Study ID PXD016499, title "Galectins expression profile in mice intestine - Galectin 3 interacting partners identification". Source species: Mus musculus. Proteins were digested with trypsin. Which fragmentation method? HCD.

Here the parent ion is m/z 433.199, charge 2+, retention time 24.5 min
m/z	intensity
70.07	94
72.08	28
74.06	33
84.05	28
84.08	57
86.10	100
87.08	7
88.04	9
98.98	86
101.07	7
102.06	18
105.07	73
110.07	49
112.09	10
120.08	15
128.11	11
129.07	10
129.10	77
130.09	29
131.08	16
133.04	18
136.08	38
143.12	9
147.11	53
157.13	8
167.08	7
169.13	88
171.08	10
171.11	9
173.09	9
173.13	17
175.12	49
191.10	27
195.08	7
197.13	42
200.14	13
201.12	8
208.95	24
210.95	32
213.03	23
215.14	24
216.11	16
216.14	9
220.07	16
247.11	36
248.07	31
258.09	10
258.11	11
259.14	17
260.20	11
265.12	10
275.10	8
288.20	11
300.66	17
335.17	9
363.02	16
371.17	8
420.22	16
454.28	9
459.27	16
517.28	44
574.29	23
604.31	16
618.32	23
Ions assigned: L/I immonium = 86.10, P immonium = 70.07, y1-H2O = 129.10, K-NH3 immonium = 84.08, y1 = 147.11, y4 = 517.28, T immonium = 74.06, b2 = 248.07, y1-NH3 = 130.09, y5 = 618.32, C(cam) immonium = 133.04, y4^2+ = 259.14, y5-H2O^2+ = 300.66, y3 = 420.22, a2 = 220.07, y2 = 260.20, internal PC(+57.02)L = 371.17
Best hit: SC(+57.02)TPC(+57.02)LK (99%)
Mods: carbamidomethylation on C2 and carbamidomethylation on C5; Elemental formula: C34H60N10O12S2; Calculated mass: 864.3834 Da; Protein: Rab11 family-interacting protein 3 (Rab11fip3, Q8CHD8); Species: Mus musculus; Measured neutral mass: 864.383 Da; Residues whose order the peaks leave open: S1-C2